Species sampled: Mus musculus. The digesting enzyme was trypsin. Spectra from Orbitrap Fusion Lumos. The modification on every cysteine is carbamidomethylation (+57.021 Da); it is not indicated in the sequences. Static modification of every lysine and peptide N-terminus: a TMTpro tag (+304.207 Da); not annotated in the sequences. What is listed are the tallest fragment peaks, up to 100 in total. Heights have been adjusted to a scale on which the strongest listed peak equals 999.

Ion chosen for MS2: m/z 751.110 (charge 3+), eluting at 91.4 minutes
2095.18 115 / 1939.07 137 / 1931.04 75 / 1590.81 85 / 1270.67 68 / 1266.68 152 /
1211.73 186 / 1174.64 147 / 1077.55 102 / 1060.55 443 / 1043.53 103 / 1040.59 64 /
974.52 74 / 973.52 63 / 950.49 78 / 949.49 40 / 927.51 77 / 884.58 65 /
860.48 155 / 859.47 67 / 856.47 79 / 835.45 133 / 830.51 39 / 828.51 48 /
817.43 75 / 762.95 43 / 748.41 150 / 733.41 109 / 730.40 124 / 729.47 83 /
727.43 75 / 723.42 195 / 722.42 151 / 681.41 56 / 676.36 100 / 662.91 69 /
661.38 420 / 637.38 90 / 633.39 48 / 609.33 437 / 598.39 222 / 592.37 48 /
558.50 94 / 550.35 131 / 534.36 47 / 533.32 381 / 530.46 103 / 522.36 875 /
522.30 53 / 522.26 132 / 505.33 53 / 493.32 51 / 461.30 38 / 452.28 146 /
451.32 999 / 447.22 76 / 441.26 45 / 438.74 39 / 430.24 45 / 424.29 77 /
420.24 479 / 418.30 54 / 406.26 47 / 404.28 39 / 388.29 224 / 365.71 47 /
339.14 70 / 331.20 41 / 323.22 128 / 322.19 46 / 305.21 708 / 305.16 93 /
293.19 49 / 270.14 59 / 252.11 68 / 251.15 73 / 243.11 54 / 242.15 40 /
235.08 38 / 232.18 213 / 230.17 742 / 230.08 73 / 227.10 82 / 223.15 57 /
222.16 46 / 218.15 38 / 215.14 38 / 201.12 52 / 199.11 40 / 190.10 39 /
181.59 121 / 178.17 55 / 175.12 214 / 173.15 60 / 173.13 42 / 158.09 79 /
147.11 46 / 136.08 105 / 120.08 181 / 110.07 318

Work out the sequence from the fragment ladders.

Precursor: m/z 751.110; charge: 3+; neutral mass: 2250.308 Da.

y series read C-terminus first; origin at water plus a proton (19.018):
y1 451.32: +432.30 = K(+304.21)
y2 598.39: +147.07 = F
y3 727.43: +129.04 = E
y4 856.47: +129.04 = E
y5 927.51: +71.04 = A
y6 1040.59: +113.08 = L/I
y8 1266.68: +226.09 = possibly E + P
From the last y ion to the intact peptide (MH+): 984.64 = unidentified residues

Take a proton (1.007) as the start and read the b series from the N-terminus:
b1 452.28: +451.27 = F with the terminal +304.21
b2 884.58: +432.30 = K(+304.21)
b? 1211.73: +327.15 = unidentified residues

Joining the ladders at b 884.58 and y 1266.68: 101.06 = T

Combined: FKT{226.09}LAEEFK. These steps give only the mass of each gap. Mass does not tell L from I, so L stands for either.

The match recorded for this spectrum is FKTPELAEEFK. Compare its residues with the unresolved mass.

PE accounts for the 226.09 gap (calc. 226.095).
The whole peptide comes to 2250.308 Da, against 2250.308 measured.

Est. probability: 99%
Ion assignments: [(451.32, "y1"), (598.39, "y2"), (727.43, "y3"), (856.47, "y4"), (927.51, "y5"), (1040.59, "y6"), (1266.68, "y8"), (452.28, "b1"), (884.58, "b2"), (493.32, "b3^2"), (1211.73, "b5"), (662.91, "b6^2"), (762.95, "b8^2"), (424.29, "a1"), (120.08, "imm. F"), (305.21, "cleaved tag")]
Probably co-isolated: DLQSSNQLSNHISSLFR (3+, m/z 750.73): y1 175.12, y2 322.19, y4 522.30, b2 533.32, y5 609.33, b3 661.38, y6 722.42, b4 748.41, b5 835.45, y7 859.47, b6 949.49, y8 973.52, y9 1060.55, b7 1077.55